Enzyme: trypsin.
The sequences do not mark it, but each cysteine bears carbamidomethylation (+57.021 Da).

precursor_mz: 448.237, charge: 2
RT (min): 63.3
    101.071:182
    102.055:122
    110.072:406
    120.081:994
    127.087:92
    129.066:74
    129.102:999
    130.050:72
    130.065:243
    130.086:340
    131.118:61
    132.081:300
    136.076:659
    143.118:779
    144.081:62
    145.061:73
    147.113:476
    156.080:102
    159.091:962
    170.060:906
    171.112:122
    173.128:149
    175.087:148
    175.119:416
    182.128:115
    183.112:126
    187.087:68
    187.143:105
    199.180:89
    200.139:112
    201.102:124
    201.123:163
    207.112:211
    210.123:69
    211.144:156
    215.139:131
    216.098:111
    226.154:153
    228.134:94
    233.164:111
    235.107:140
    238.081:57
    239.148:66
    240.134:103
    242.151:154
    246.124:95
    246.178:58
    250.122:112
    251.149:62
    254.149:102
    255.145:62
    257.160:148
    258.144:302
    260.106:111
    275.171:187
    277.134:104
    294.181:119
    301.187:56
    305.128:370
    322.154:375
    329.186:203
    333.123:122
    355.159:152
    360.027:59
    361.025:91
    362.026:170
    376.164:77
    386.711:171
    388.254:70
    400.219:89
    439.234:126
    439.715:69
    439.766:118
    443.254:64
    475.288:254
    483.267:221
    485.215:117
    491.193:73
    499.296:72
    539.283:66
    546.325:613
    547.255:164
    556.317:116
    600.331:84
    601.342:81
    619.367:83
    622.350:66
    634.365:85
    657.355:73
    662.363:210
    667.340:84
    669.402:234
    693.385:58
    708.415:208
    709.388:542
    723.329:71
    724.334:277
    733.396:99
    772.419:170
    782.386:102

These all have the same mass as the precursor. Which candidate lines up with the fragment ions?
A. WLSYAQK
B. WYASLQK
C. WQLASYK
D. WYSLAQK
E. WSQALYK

B fits best. Ion matches (b and y): 3 for A, 6 for B, 2 for C, 4 for D and 3 for E.

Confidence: confident, 99%
Ion assignments: {"147.113": "y1", "275.171": "y2", "388.254": "y3", "475.288": "y4", "546.325": "y5", "709.388": "y6", "129.102": "y1-H2O", "130.086": "y1-NH3", "257.160": "y2-H2O", "258.144": "y2-NH3", "322.154": "a2", "439.234": "parent-H2O(2+)", "400.219": "internal-ASLQ", "101.071": "immonium Q", "136.076": "immonium Y", "159.091": "immonium W"}